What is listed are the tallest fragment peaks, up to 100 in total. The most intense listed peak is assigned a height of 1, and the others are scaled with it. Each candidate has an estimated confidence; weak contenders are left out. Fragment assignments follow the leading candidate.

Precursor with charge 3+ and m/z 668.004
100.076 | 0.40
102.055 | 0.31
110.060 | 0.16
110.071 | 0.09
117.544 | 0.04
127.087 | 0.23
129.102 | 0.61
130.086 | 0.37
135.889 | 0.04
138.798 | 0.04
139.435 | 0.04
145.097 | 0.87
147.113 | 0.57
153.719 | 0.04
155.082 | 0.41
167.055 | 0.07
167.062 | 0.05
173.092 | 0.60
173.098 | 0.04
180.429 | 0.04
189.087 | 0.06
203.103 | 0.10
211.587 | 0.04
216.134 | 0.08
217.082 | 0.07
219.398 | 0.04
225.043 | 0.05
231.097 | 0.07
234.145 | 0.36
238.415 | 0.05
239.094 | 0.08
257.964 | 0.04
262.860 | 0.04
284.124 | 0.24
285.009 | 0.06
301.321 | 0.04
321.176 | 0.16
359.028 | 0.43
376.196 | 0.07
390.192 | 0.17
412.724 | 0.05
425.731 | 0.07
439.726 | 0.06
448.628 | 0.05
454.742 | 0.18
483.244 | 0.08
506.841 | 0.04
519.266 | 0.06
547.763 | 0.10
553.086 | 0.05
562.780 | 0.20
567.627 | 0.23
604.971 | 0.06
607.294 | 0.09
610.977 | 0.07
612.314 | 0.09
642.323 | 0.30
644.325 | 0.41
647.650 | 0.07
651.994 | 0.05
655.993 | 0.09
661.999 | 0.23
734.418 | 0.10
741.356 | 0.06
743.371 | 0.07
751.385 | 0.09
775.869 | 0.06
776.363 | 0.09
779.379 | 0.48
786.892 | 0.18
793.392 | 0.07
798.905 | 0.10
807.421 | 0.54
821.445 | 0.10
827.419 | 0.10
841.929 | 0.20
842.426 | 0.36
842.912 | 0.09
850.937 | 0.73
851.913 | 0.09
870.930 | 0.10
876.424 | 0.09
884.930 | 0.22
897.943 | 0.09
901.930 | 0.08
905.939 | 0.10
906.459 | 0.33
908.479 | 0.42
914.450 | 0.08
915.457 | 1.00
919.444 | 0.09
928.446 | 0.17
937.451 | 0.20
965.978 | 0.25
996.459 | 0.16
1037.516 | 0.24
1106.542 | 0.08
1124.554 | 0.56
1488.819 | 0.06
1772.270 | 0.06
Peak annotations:
| m/z | ion |
|---|---|
| 147.11 | y1 |
| 234.15 | y2 |
| 321.18 | y3 |
| 734.42 | y7 |
| 821.45 | y8 |
| 908.48 | y9 |
| 454.74 | y9^2+ |
| 1037.52 | y10 |
| 519.27 | y10^2+ |
| 1124.55 | y11 |
| 562.78 | y11^2+ |
| 612.31 | y12^2+ |
| 807.42 | y15^2+ |
| 850.94 | y16^2+ |
| 567.63 | y16^3+ |
| 915.46 | y17^2+ |
| 965.98 | y18^2+ |
| 644.33 | y18^3+ |
| 173.09 | b2 |
| 642.32 | b6 |
| 779.38 | b7 |
| 390.19 | b7^2+ |
| 439.73 | b8^2+ |
| 483.24 | b9^2+ |
| 547.76 | b10^2+ |
| 741.36 | b14^2+ |
| 884.93 | b17^2+ |
| 928.45 | b18^2+ |
| 129.10 | y1-18 |
| 130.09 | y1-17 |
| 216.13 | y2-18 |
| 1106.54 | y11-18 |
| 798.91 | y15-17^2+ |
| 841.93 | y16-18^2+ |
| 842.43 | y16-17^2+ |
| 906.46 | y17-18^2+ |
| 155.08 | b2-18 |
| 284.12 | b3-18 |
| 775.87 | b15-18^2+ |
| 776.36 | b15-17^2+ |
| 876.42 | b17-17^2+ |
| 919.44 | b18-18^2+ |
| 145.10 | a2 |
| 751.39 | a7 |
| 662.00 | precursor-18^3+ |
| 189.09 | int ES-28 |
| 203.10 | int TE-28 |
| 217.08 | int ES |
| 231.10 | int TE |
| 102.06 | Imm-E |
| 110.07 | Imm-H |
Peptide candidates: {"ATESPRHVSESSGRSLSSK": 0.99}
Modifications: none
Formula: C80H136N28O32
Theoretical neutral mass: 2000.9875 Da
Intensity explained: 75%
Organism: Mus musculus

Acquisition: The analysed material came from Mus musculus. Epithelial cells were lysed in boiling SDS buffer, digested with LysC by FASP and fractionated by SAX into pH fractions. Mucus samples were prepared by FASP with guanidinium chloride. Analysis was by nanoLC-MS/MS on a Q Exactive. Fragmentation: HCD.